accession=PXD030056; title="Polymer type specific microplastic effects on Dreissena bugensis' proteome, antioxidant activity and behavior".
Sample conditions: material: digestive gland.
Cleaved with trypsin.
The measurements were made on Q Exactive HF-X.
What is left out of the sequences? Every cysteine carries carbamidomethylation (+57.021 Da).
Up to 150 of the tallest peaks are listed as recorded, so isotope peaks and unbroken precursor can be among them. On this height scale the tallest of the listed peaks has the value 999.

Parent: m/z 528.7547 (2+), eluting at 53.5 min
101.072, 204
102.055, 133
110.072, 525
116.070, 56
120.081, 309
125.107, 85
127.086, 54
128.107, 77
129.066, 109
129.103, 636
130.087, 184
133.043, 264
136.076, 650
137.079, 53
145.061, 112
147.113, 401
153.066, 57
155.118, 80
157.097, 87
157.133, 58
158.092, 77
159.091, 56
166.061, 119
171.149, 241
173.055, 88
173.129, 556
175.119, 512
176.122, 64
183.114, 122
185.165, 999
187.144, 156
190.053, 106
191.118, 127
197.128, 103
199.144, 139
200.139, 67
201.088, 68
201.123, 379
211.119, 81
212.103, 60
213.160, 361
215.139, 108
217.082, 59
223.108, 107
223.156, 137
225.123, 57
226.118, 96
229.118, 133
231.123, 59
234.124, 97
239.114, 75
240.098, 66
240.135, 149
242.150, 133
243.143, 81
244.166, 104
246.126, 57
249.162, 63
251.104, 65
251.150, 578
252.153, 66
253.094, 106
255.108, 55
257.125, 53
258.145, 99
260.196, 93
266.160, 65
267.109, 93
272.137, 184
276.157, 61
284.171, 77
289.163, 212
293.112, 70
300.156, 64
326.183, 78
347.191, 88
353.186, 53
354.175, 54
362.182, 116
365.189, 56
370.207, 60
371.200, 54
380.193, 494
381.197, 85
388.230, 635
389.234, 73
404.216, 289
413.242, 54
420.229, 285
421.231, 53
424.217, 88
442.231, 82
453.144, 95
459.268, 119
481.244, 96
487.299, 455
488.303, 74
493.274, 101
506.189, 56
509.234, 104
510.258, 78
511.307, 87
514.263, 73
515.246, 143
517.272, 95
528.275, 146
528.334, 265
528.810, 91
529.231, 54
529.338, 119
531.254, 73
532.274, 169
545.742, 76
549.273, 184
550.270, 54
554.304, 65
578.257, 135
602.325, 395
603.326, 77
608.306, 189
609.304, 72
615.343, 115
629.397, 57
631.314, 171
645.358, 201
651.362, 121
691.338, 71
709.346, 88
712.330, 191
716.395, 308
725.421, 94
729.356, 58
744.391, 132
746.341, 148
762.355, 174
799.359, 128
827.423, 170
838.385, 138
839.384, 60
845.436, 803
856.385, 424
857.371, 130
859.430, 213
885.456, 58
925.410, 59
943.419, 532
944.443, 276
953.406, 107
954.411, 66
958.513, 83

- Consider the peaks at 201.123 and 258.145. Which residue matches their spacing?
  The gap amounts to 57.022; the matching residue is glycine (G) at residue mass 57.021.

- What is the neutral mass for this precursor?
  Evaluating 2 × (m/z − 1.00728) gives 1055.495 Da.

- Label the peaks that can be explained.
  147.113 (y1 +K) | 260.196 (y2 +L) | 420.229 (y3 +C) | 549.273 (y4 +E) | 712.330 (y5 +Y) | 799.359 (y6 +S) | 856.385 (y7 +G) | 943.419 (y8 +S) | 201.123 (b2 +LS) | 258.145 (b3 +G) | 129.103 (y1-H2O) | 130.087 (y1-NH3) | 531.254 (y4-H2O) | 838.385 (y7-H2O) | 925.410 (y8-H2O) | 183.114 (b2-H2O) | 240.135 (b3-H2O) | 173.129 (a2) | 453.144 (int(YEC)) | 102.055 (imm E) | 133.043 (imm C(cam)) | 136.076 (imm Y) | 137.079 (imm Y isotope) | 421.231 (y3 isotope) | 839.384 (y7-H2O isotope)

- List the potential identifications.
  1. LSGSYECLK - 0.99

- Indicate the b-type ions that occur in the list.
  b2 and b3.

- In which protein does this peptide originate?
  Calpain catalytic domain-containing protein (DPMN_099114, A0A9D4LEW5, Dreissena polymorpha), residues 255 to 263; number of other genes with the same peptide: 2.

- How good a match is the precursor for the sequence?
  Since the calculated m/z is 528.7551, the error works out to -0.9 ppm.